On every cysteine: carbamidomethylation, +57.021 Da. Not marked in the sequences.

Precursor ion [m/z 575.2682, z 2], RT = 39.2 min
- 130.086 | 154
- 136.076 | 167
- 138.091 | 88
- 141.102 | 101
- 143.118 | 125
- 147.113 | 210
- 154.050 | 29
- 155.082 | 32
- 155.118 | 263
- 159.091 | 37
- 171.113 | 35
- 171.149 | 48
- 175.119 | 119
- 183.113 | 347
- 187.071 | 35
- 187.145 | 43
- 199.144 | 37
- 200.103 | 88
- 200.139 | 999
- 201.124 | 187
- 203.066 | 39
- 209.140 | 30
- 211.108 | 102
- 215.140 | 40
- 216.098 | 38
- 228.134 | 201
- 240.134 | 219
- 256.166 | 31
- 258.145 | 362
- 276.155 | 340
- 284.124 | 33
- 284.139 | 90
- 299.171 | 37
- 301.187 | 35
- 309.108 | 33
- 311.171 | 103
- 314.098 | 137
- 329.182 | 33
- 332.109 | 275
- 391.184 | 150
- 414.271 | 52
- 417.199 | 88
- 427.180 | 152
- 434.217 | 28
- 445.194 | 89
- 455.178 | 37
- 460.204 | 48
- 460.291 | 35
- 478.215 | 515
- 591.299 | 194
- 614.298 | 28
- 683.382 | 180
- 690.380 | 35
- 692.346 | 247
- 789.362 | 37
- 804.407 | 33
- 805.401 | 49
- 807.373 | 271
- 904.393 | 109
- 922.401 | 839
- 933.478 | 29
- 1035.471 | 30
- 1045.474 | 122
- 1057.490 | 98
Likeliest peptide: NLDDTISDEK (confidence 0.99)
PTMs: none
Theoretical neutral mass: 1148.5197 Da
Precursor error: +1.9 ppm
Share of listed intensity explained: 68%
Bonds covered: 8 of 9
Source protein: Polyadenylate-binding protein (KK1_030175, A0A151S031)
Protein's organism: Cajanus cajan
Stretches of unproven order: N1-L2
Fragment assignments:
- 130.086 | 154 "y1-NH3"
- 136.076 | 167 "?"
- 138.091 | 88 "?"
- 141.102 | 101 "?"
- 143.118 | 125 "?"
- 147.113 | 210 "y1"
- 154.050 | 29 "?"
- 155.082 | 32 "?"
- 155.118 | 263 "?"
- 159.091 | 37 "?"
- 171.113 | 35 "?"
- 171.149 | 48 "?"
- 175.119 | 119 "?"
- 183.113 | 347 "internal-IS-H2O"
- 187.071 | 35 "?"
- 187.145 | 43 "internal-TI-CO"
- 199.144 | 37 "?"
- 200.103 | 88 "?"
- 200.139 | 999 "a2"
- 201.124 | 187 "internal-IS"
- 203.066 | 39 "internal-SD"
- 209.140 | 30 "?"
- 211.108 | 102 "b2-NH3"
- 215.140 | 40 "internal-TI"
- 216.098 | 38 "?"
- 228.134 | 201 "b2"
- 240.134 | 219 "?"
- 256.166 | 31 "?"
- 258.145 | 362 "y2-H2O"
- 276.155 | 340 "y2"
- 284.124 | 33 "?"
- 284.139 | 90 "?"
- 299.171 | 37 "?"
- 301.187 | 35 "?"
- 309.108 | 33 "?"
- 311.171 | 103 "?"
- 314.098 | 137 "internal-DDT-H2O"
- 329.182 | 33 "?"
- 332.109 | 275 "internal-DDT"
- 391.184 | 150 "y3"
- 414.271 | 52 "?"
- 417.199 | 88 "internal-DTIS"
- 427.180 | 152 "?"
- 434.217 | 28 "?"
- 445.194 | 89 "internal-LDDT"
- 455.178 | 37 "?"
- 460.204 | 48 "y4-H2O"
- 460.291 | 35 "?"
- 478.215 | 515 "y4"
- 591.299 | 194 "y5"
- 614.298 | 28 "?"
- 683.382 | 180 "?"
- 690.380 | 35 "?"
- 692.346 | 247 "y6"
- 789.362 | 37 "y7-H2O"
- 804.407 | 33 "?"
- 805.401 | 49 "?"
- 807.373 | 271 "y7"
- 904.393 | 109 "y8-H2O"
- 922.401 | 839 "y8"
- 933.478 | 29 "?"
- 1035.471 | 30 "?"
- 1045.474 | 122 "?"
- 1057.490 | 98 "?"

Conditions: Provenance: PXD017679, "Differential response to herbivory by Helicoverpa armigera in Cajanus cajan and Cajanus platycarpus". The sample material stems from Cajanus cajan. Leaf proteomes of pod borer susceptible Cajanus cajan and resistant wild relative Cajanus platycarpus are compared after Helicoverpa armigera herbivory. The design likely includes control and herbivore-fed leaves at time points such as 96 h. Recorded for this sample: material: leaf. Proteins were subjected to digestion with trypsin. The instrument in this experiment was Q Exactive HF.